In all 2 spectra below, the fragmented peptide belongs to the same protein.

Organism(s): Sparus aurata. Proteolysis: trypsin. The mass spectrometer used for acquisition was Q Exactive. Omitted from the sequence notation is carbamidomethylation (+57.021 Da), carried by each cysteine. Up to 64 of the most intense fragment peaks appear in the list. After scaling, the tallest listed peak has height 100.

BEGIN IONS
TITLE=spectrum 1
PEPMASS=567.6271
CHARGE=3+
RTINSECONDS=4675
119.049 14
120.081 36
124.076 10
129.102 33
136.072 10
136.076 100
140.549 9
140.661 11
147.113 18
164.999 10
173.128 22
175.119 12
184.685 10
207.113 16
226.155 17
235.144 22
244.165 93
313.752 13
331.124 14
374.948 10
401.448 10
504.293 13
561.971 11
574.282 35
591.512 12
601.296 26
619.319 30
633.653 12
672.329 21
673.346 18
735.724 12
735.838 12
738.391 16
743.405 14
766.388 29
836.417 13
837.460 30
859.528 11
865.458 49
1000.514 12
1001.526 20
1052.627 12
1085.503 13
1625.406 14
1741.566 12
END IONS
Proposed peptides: {"AYLRDFVYVSQDPK": 0.99}
Marked peaks:
* 120.081 = imm. F
* 129.102 = y1-18
* 136.076 = imm. Y
* 147.113 = y1
* 207.113 = a2
* 226.155 = y2-18
* 244.165 = y2
* 331.124 = internal SQD
* 504.293 = b4
* 574.282 = y5
* 619.319 = b5
* 673.346 = y6
* 738.391 = a6
* 766.388 = b6
* 836.417 = y7
* 837.460 = a7
* 865.458 = b7

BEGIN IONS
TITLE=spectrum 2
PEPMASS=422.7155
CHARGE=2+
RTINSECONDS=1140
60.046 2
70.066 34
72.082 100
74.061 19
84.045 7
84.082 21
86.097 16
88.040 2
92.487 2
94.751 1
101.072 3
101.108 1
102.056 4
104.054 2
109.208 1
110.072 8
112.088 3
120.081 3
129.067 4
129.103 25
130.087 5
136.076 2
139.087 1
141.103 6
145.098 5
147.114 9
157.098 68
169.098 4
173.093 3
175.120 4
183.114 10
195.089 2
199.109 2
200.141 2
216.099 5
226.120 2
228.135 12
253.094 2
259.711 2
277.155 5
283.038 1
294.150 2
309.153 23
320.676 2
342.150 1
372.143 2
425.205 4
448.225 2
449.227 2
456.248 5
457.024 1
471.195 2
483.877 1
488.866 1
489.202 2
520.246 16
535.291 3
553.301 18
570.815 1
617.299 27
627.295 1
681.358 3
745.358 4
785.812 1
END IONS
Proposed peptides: {"VGAPPM(+15.99)EK": 0.98}
Marked peaks:
* 70.066 = imm. P
* 72.082 = imm. V
* 84.045 = imm. E-18
* 84.082 = imm. K-17
* 101.072 = internal GA-28
* 101.108 = imm. K
* 102.056 = imm. E
* 104.054 = imm. M
* 129.067 = internal GA
* 129.103 = a2
* 130.087 = y1-17
* 139.087 = b2-18
* 141.103 = internal AP-28
* 147.114 = y1
* 157.098 = b2
* 169.098 = internal AP
* 200.141 = a3
* 226.120 = internal GAP
* 228.135 = b3
* 277.155 = y5-64(2+)
* 309.153 = y5(2+)
* 342.150 = internal PPM(+15.99)
* 456.248 = y4-64
* 471.195 = internal PPM(+15.99)E
* 520.246 = y4
* 553.301 = y5-64
* 617.299 = y5
* 681.358 = y7-64
* 745.358 = y7

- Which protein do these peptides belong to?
  Trifunctional enzyme subunit beta, mitochondrial (HADHB, A0A671VLM2).

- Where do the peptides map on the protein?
  AYLRDFVYVSQDPK (344-357), VGAPPMEK (418-425).

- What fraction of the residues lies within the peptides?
  The protein has 483 residues and they cover 22 of them (5%).